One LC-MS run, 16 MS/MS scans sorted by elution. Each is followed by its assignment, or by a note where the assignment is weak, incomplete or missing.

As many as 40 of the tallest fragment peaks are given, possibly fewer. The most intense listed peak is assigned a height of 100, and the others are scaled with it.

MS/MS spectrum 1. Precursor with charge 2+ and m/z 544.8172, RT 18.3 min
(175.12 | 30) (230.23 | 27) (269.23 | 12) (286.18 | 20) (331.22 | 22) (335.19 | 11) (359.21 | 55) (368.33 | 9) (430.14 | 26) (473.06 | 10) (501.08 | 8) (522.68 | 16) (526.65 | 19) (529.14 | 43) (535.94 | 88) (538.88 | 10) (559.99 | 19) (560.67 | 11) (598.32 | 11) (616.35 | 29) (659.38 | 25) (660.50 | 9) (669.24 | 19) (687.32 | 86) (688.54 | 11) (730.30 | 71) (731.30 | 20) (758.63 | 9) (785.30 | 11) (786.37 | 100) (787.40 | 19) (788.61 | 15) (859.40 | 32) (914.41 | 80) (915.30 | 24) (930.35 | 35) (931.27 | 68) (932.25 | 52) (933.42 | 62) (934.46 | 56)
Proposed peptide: (tmt)-EAVSAVQR
Reliability: very high, 99%
Modifications: a TMT 6/10/11-plex tag on the N-terminus
Bonds covered: 7 of 7
Taxon: Mus musculus
Precursor neutral mass: 1087.620 Da
Explained peaks: b6 at 786.37, precursor-H2O²⁺ at 535.94, b5 at 687.32, b7 at 914.41, y7 at 730.30, b1 at 359.21, b3 at 529.14, y1 at 175.12, b4 at 616.35, b2 at 430.14, y6 at 659.38, b7 isotope at 915.30, a1 at 331.22, y7 isotope at 731.30, b6 isotope at 787.40, y5 at 559.99, b5-H2O at 669.24, b4-H2O at 598.32, y4 at 473.06, y6 isotope at 660.50, a3 at 501.08

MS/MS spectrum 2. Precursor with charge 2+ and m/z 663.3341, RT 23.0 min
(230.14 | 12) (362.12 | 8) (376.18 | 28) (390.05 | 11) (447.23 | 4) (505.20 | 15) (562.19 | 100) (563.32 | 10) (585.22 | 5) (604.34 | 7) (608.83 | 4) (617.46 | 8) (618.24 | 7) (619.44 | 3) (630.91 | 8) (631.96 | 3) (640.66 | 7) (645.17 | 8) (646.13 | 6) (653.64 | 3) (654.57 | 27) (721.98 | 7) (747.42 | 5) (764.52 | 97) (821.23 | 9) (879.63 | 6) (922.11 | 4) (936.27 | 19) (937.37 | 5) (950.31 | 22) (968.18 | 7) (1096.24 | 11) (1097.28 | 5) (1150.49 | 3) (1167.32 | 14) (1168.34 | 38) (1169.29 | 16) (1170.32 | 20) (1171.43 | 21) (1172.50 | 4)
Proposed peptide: (tmt)-C(cam)GDC(cam)VEK(tmt)
Reliability: very high, 99%
Modifications: a TMT 6/10/11-plex tag on the N-terminus, carbamidomethylation on C1, carbamidomethylation on C4 and a TMT 6/10/11-plex tag on K7
Bonds covered: 6 of 6
Precursor neutral mass: 1324.654 Da
Explained peaks: b3 at 562.19, y4 at 764.52, y1 at 376.18, b6 at 950.31, y6 at 936.27, y2 at 505.20, b1 at 390.05, b3 isotope at 563.32, b5 at 821.23, a1 at 362.12, y3 at 604.34, y6 isotope at 937.37, y4-NH3 at 747.42, b2 at 447.23

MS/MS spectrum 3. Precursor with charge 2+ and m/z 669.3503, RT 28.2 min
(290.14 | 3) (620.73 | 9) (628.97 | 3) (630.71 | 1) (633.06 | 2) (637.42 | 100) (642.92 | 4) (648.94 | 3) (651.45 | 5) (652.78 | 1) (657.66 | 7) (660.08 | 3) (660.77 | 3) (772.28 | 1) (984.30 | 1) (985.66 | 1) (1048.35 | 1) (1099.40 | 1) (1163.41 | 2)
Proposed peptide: (tmt)-TQTLVM(ox)EDR
Reliability: high, 90%
Modifications: a TMT 6/10/11-plex tag on the N-terminus and oxidation on M6
Bonds covered: 3 of 8
Taxon: Mus musculus
Precursor neutral mass: 1336.686 Da
Explained peaks: precursor-H2O²⁺ at 660.08, y2 at 290.14, b8 at 1163.41, b5 at 772.28, b7 at 1048.35

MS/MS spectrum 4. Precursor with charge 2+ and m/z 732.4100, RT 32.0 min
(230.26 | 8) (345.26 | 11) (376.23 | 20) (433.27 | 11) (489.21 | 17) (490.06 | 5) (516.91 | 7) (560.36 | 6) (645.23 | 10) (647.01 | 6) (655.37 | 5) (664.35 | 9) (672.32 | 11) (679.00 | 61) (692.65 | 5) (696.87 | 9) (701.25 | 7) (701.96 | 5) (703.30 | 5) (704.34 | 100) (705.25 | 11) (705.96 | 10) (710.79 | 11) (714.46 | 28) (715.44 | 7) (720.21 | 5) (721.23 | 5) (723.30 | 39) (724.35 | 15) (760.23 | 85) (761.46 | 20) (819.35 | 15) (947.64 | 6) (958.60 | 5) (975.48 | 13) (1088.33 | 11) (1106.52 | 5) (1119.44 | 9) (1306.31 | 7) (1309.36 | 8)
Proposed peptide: (tmt)-DTAQDGSAIK(tmt)
Reliability: very high, 99%
Modifications: a TMT 6/10/11-plex tag on the N-terminus and a TMT 6/10/11-plex tag on K10
Bonds covered: 6 of 9
Precursor neutral mass: 1462.805 Da
Explained peaks: y5 at 704.34, b5 at 760.23, precursor-H2O²⁺ at 723.30, y1 at 376.23, y2 or a3 at 489.21, y6 at 819.35, b8 at 975.48, b1 at 345.26, b9 at 1088.33, y5 isotope at 705.25, b4 at 645.23, y9 at 1119.44, y3 at 560.36

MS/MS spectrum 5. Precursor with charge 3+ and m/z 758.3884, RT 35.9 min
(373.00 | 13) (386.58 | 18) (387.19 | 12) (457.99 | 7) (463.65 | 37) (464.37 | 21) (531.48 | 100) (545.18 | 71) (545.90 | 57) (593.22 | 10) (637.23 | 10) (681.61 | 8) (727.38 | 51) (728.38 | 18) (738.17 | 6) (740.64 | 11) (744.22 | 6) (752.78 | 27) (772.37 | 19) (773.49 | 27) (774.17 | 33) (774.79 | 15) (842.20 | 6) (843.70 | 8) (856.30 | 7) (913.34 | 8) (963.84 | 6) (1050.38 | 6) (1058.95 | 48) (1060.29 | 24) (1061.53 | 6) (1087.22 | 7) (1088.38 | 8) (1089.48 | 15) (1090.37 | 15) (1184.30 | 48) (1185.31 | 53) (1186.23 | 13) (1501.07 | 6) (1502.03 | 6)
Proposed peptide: (tmt)-K(tmt)GQPGYPSSADYSQSSR
Reliability: very high, 99%
Modifications: a TMT 6/10/11-plex tag on the N-terminus and a TMT 6/10/11-plex tag on K1
Bonds covered: 10 of 16
Taxon: Mus musculus
Precursor neutral mass: 2272.143 Da
Explained peaks: b6²⁺ at 545.18, y6 at 727.38, y11 at 1184.30, b5²⁺ at 463.65, b11²⁺ at 774.17, b3 at 772.37, b3²⁺ at 386.58, y6 isotope at 728.38, b6 at 1089.48, b8²⁺ at 637.23, y11²⁺ at 593.22, y8 at 913.34, y16²⁺ at 843.70, y10 at 1087.22, a3 at 744.22, b16²⁺ at 1050.38, y7 at 842.20

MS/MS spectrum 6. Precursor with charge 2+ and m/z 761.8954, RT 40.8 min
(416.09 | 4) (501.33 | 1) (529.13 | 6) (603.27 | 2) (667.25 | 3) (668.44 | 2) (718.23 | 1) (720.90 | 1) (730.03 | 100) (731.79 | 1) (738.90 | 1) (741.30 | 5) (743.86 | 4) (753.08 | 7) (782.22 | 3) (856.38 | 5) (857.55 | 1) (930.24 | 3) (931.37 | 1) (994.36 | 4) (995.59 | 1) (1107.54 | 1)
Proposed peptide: (tmt)-GEIPDDM(ox)GSK(tmt)
Reliability: high, 90%
Modifications: a TMT 6/10/11-plex tag on the N-terminus, oxidation on M7 and a TMT 6/10/11-plex tag on K10
Bonds covered: 4 of 9
Precursor neutral mass: 1521.776 Da
Explained peaks: b3 at 529.13, b6 at 856.38, b5 at 741.30, y7 at 994.36, b2 at 416.09, y4 at 667.25, y5 at 782.22, y4 isotope at 668.44, b6 isotope at 857.55

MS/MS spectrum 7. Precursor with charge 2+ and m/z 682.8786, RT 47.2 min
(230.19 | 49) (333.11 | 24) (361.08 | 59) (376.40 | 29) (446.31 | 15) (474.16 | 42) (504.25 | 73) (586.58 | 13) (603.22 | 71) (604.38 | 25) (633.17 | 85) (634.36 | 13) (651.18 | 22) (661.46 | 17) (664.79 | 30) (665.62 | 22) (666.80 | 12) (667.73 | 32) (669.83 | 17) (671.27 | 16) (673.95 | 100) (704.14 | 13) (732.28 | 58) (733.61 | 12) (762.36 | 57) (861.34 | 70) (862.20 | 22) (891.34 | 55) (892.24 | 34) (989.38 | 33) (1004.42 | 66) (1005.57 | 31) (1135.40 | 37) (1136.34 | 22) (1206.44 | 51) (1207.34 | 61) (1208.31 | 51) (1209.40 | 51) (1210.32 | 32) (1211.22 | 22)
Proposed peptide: (tmt)-MIEEEQK(tmt)
Reliability: very high, 99%
Modifications: a TMT 6/10/11-plex tag on the N-terminus and a TMT 6/10/11-plex tag on K7
Bonds covered: 6 of 6
Taxon: Mus musculus
Precursor neutral mass: 1363.743 Da
Explained peaks: precursor-H2O²⁺ at 673.95, y3 at 633.17, y2 at 504.25, b3 at 603.22, b5 at 861.34, y6 at 1004.42, b1 at 361.08, b4 at 732.28, y4 at 762.36, y5 at 891.34, b2 at 474.16, y5 isotope at 892.24, b6 at 989.38, y6 isotope at 1005.57, b3 isotope at 604.38, a1 at 333.11, b5 isotope at 862.20, y5²⁺ or a2 at 446.31, y3 isotope at 634.36

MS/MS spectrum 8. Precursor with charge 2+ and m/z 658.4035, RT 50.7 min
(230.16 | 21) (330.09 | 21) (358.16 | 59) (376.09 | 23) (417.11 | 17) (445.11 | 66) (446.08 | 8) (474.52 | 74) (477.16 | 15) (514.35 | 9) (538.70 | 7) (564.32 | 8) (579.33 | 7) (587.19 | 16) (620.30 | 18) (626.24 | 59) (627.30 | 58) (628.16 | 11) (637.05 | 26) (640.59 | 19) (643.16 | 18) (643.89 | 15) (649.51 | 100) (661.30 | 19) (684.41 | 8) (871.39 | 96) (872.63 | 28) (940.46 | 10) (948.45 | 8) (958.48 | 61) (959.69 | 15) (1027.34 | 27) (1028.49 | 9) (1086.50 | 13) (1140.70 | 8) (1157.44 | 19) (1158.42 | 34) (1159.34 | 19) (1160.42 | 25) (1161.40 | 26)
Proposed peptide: (tmt)-QSPLPSTK(tmt)
Reliability: very high, 99%
Modifications: a TMT 6/10/11-plex tag on the N-terminus and a TMT 6/10/11-plex tag on K8
Bonds covered: 6 of 7
Taxon: Mus musculus
Precursor neutral mass: 1314.792 Da
Explained peaks: precursor-H2O²⁺ at 649.51, y6 at 871.39, b2 at 445.11, y7 at 958.48, b1 at 358.16, y1 at 376.09, a1 at 330.09, y4 at 661.30, a2 at 417.11, y2 at 477.16, b7 at 940.46, a3 at 514.35, y3 at 564.32, b2 isotope at 446.08

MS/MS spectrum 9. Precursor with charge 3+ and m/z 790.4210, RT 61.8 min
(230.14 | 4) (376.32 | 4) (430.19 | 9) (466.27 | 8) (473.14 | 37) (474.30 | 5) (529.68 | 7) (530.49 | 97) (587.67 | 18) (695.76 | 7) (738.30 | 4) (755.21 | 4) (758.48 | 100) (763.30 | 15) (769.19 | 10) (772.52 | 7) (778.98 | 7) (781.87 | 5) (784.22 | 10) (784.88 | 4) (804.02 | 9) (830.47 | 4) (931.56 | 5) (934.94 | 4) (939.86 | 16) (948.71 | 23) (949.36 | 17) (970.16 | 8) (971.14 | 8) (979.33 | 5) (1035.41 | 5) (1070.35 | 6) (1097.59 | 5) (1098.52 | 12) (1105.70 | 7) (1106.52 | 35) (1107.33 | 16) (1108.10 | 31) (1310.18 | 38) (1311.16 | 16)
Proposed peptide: (tmt)-AEGFESESEDGATK(tmt)PK(tmt)
Reliability: very high, 99%
Modifications: a TMT 6/10/11-plex tag on the N-terminus, a TMT 6/10/11-plex tag on K14 and a TMT 6/10/11-plex tag on K16
Bonds covered: 10 of 15
Taxon: Mus musculus
Precursor neutral mass: 2368.241 Da
Explained peaks: y6²⁺ or y11-H2O³⁺ at 530.49, b10 at 1310.18, y2 at 473.14, b14²⁺ at 948.71, y7²⁺ at 587.67, b10 isotope at 1311.16, b14-H2O²⁺ at 939.86, b5 at 763.30, precursor-H2O³⁺ at 784.22, b2 at 430.19, y11²⁺ at 804.02, y4²⁺ at 466.27, y9²⁺ at 695.76, y4 at 931.56, b7 at 979.33, y2 isotope at 474.30, y15²⁺ at 1035.41, y3 at 830.47, y1 at 376.32

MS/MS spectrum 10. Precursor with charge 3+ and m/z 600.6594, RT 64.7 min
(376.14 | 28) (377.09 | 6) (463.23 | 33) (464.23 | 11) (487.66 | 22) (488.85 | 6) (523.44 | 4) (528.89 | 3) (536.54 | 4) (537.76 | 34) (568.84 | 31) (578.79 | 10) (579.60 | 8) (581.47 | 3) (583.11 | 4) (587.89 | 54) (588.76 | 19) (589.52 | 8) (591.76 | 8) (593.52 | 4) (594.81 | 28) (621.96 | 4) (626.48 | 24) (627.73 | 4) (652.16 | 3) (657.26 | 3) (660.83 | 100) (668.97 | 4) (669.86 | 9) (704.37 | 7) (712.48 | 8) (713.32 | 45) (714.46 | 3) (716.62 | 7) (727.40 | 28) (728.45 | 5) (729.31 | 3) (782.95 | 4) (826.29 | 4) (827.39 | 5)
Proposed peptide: (tmt)-AVSPENM(ox)VTYSK(tmt)
Reliability: very high, 99%
Modifications: a TMT 6/10/11-plex tag on the N-terminus, oxidation on M7 and a TMT 6/10/11-plex tag on K12
Bonds covered: 7 of 11
Taxon: Mus musculus
Precursor neutral mass: 1798.956 Da
Explained peaks: b9²⁺ at 587.89, b5 at 713.32, b8²⁺ at 537.76, y2 at 463.23, y4 at 727.40, precursor-H2O³⁺ at 594.81, y1 at 376.14, y3 at 626.48, b7²⁺ or y6²⁺ at 487.66, y2 isotope at 464.23, b9-H2O²⁺ at 578.79, y1 isotope at 377.09, y4 isotope at 728.45, b6 at 827.39, y9²⁺ at 657.26, b5 isotope at 714.46

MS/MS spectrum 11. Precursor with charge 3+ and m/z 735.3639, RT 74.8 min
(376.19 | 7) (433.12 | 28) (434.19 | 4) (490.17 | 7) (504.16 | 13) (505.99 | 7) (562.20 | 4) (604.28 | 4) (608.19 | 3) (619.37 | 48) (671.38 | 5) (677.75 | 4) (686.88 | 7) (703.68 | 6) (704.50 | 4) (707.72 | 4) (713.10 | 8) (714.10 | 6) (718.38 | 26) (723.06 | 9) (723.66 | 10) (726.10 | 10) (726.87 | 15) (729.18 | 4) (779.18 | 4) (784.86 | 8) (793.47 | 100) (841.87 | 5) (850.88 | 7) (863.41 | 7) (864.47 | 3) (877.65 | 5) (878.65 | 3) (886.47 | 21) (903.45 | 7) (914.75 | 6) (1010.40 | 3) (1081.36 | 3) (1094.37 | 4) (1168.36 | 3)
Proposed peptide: (tmt)-VSDFGQM(ox)ASGM(ox)NVDAGK(tmt)
Reliability: very high, 99%
Modifications: a TMT 6/10/11-plex tag on the N-terminus, oxidation on M7, oxidation on M11 and a TMT 6/10/11-plex tag on K17
Bonds covered: 11 of 16
Taxon: Mus musculus
Precursor neutral mass: 2203.070 Da
Explained peaks: b13²⁺ at 793.47, y4 at 619.37, y2 at 433.12, y5 at 718.38, b15²⁺ at 886.47, y3 at 504.16, y7²⁺ at 490.17, y1 at 376.19, b6 at 863.41, b11²⁺ at 686.88, b14²⁺ at 850.88, b16²⁺ at 914.75, y11²⁺ at 671.38, b14-H2O²⁺ at 841.87, y9²⁺ at 562.20, b11-H2O²⁺ at 677.75, b10-H2O²⁺ at 604.28, y2 isotope at 434.19, b6 isotope at 864.47, b8 at 1081.36, b7 at 1010.40, b9 at 1168.36

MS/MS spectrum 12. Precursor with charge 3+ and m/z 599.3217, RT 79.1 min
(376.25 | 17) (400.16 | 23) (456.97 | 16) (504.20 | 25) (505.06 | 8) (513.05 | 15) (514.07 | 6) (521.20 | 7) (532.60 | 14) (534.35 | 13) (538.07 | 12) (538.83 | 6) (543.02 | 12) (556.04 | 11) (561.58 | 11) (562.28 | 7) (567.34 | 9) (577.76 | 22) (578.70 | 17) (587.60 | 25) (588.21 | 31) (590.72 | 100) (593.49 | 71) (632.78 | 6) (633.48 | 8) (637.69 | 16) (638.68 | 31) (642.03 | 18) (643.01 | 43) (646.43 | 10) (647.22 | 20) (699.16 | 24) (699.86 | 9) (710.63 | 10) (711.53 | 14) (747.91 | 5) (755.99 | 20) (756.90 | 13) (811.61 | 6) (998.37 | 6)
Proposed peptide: (ac)-AATNLENQLHSAQK(tmt)
Reliability: very high, 99%
Modifications: acetylation on the N-terminus and a TMT 6/10/11-plex tag on K14
Bonds covered: 8 of 13
Precursor neutral mass: 1794.943 Da
Explained peaks: precursor-H2O³⁺ at 593.49, y2 at 504.20, y10²⁺ at 699.16, b4 or y5²⁺ at 400.16, y8²⁺ at 577.76, y11²⁺ at 755.99, b12²⁺ at 647.22, b6 or y9²⁺ at 642.03, y1 at 376.25, b12-H2O²⁺ at 637.69, b5 at 513.05, y12³⁺ at 538.07, b13²⁺ at 710.63, y2 isotope at 505.06, y7²⁺ at 521.20, b5 isotope at 514.07

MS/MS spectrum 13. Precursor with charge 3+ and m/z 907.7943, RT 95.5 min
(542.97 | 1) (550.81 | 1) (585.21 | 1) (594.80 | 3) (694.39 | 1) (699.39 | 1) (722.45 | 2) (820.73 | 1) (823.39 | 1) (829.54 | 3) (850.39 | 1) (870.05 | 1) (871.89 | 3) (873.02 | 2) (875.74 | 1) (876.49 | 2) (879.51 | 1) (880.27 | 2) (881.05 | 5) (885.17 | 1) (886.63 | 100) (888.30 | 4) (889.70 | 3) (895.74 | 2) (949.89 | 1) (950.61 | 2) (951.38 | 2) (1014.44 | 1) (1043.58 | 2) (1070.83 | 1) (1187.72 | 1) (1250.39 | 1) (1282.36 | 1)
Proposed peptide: (tmt)-TARPFGIQSPGTSQIEQSPM(ox)MGR
Reliability: low, 45%
Alternative assignments: (tmt)-TARPFGIQSPGTSQIEQSPMM(ox)GR, low, 45%
Taxon: Mus musculus
Precursor neutral mass: 2720.361 Da
Explained peaks under the best match: b14²⁺ at 829.54, b9²⁺ at 594.80

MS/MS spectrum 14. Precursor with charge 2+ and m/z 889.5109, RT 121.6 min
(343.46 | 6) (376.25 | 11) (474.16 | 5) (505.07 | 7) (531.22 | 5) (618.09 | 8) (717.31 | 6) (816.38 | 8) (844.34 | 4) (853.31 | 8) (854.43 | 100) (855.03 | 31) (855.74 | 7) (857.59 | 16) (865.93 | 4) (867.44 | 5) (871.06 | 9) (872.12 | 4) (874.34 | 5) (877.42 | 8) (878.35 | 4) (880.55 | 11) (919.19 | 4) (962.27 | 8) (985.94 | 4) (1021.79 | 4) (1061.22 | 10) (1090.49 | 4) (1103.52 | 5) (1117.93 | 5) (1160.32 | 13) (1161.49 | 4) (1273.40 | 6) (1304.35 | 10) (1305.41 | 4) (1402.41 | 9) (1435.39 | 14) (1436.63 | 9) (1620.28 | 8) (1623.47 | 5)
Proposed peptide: (tmt)-IMGGSGTEVVLEK(tmt)
Reliability: very high, 99%
Modifications: a TMT 6/10/11-plex tag on the N-terminus and a TMT 6/10/11-plex tag on K13
Bonds covered: 9 of 12
Taxon: Mus musculus
Precursor neutral mass: 1777.007 Da
Explained peaks: y12 at 1435.39, b10 at 1160.32, precursor-H2O²⁺ at 880.55, y1 at 376.25, y11 at 1304.35, b9 at 1061.22, b12 at 1402.41, y3 at 618.09, b8 at 962.27, y5 at 816.38, y2 at 505.07, y4 at 717.31, b11 at 1273.40, y8 at 1103.52, b3 at 531.22, b2 at 474.16, b10 isotope at 1161.49, y11 isotope at 1305.41

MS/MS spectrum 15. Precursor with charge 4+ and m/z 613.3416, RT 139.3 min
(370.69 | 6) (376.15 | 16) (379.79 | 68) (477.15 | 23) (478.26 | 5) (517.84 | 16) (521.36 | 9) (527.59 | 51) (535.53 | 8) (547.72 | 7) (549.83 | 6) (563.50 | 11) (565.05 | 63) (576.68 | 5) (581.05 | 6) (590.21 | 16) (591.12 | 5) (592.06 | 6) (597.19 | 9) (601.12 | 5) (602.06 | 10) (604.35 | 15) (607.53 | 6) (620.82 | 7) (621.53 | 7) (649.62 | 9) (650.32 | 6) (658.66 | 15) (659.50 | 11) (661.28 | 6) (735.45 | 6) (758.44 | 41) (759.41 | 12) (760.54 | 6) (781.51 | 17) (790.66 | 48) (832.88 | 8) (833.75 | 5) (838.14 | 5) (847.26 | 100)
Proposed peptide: (tmt)-AQFLDHEIDGSHLPALTK(tmt)
Reliability: very high, 99%
Modifications: a TMT 6/10/11-plex tag on the N-terminus and a TMT 6/10/11-plex tag on K18
Bonds covered: 8 of 17
Precursor neutral mass: 2449.337 Da
Explained peaks: b13²⁺ at 847.26, y5²⁺ at 379.79, b13³⁺ at 565.05, b12³⁺ at 527.59, b12²⁺ at 790.66, y5 at 758.44, y2 at 477.15, b12-H2O²⁺ at 781.51, y3 at 590.21, y1 at 376.15, b16³⁺ at 658.66, y5 isotope at 759.41, b9²⁺ at 649.62, b7²⁺ at 535.53, y4 at 661.28, y9²⁺ at 576.68, y2 isotope at 478.26, y3 isotope at 591.12

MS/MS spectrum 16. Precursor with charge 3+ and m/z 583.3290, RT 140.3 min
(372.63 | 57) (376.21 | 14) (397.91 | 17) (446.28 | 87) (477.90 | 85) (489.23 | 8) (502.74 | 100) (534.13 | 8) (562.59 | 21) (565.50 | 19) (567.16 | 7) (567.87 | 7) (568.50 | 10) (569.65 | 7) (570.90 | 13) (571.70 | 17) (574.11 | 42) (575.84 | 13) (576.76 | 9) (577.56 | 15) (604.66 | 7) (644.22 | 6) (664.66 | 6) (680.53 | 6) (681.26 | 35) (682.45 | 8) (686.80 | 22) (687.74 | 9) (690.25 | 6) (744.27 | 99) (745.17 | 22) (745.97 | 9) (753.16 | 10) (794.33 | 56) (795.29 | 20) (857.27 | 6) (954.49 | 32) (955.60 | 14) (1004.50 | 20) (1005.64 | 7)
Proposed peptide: (tmt)-APPADLPLPGGAWTR
Reliability: high, 90%
Modifications: a TMT 6/10/11-plex tag on the N-terminus
Bonds covered: 4 of 14
Taxon: Mus musculus
Precursor neutral mass: 1746.965 Da
Explained peaks: b8²⁺ at 502.74, y7 at 744.27, b7²⁺ at 446.28, y9²⁺ at 477.90, y7²⁺ at 372.63, b6 at 794.33, b5 at 681.26, y9 at 954.49, y7 isotope at 745.17, b6 isotope at 795.29, b8 at 1004.50, precursor-H2O³⁺ at 577.56, y9 isotope at 955.60, b10-H2O²⁺ at 570.90, b5 isotope at 682.45, y10²⁺ at 534.13, b8 isotope at 1005.64, y8 at 857.27

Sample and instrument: Organisms in this study: Homo sapiens and Mus musculus. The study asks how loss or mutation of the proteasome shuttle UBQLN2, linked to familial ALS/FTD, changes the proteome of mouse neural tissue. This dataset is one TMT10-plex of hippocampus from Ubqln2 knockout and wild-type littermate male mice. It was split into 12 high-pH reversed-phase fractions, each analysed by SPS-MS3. Recorded for this sample: material: hippocampus; tmt channels: Ubqln2 knockout and wild type littermates mixed; method: TMT10-plex SPS-MS3, Orbitrap Fusion; fraction: 9. Protein cleavage by trypsin. Fragmentation was carried out by CID. Fragment m/z values are accurate only to about 0.5.